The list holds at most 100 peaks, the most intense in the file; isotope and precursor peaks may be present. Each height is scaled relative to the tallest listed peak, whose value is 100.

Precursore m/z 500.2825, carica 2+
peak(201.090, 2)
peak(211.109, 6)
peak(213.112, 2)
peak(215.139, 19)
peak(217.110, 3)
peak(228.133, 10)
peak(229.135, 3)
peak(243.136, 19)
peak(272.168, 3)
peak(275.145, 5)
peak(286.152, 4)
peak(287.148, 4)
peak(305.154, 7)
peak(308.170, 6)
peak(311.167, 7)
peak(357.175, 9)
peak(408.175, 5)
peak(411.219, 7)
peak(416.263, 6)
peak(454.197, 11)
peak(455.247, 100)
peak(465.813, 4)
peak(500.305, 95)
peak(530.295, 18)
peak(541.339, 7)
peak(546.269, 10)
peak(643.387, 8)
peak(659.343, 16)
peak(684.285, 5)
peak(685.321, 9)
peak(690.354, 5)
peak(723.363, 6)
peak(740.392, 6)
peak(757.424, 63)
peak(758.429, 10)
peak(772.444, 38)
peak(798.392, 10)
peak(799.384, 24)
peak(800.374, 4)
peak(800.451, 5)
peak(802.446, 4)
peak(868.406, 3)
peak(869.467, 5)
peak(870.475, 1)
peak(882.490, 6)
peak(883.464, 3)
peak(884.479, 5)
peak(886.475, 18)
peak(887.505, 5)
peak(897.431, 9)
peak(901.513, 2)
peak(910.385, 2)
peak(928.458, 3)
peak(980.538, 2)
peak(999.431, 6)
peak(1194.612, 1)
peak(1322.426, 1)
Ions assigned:
mz,ion
215.139,a2
243.136,b2
286.152,y2-NH3
357.175,b3
416.263,y3
530.295,y4
643.387,y5
740.392,y6-NH3
757.424,y6
758.429,y6+i
886.475,y7
Putative peptide: LENLNIQR (99%)
Modified residues: none
Formula: C42H74N14O14
Calculated monoisotopic mass: 998.5509 Da
Precursor mass error: -0.4 ppm
Explained intensity: 27%
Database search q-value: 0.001
Source protein: Eukaryotic translation initiation factor 3 subunit A (EIF3A, A0A8C7SM18)
Protein positions: 593-600
Organism: Oncorhynchus mykiss
Observed mass: 998.550 Da

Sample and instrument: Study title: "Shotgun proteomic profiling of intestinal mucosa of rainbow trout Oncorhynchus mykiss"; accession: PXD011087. Taxon: Oncorhynchus mykiss. Posterior intestinal mucosa scraped, pooled from 3 fish, lysed in urea/thiourea/CHAPS buffer, FASP digestion with trypsin/Lys-C, iRT peptides spiked; microflow C18 LC on TripleTOF 5600+, information-dependent acquisition (Top-40) for library, SWATH for quantification. Recorded for this sample: material: posterior intestinal mucosa; treatment: mock exposure (sterile tryptic soya broth); time: 3 days post exposure; extract: FASP tryptic digest. Digest: trypsin. The data come from TripleTOF 5600.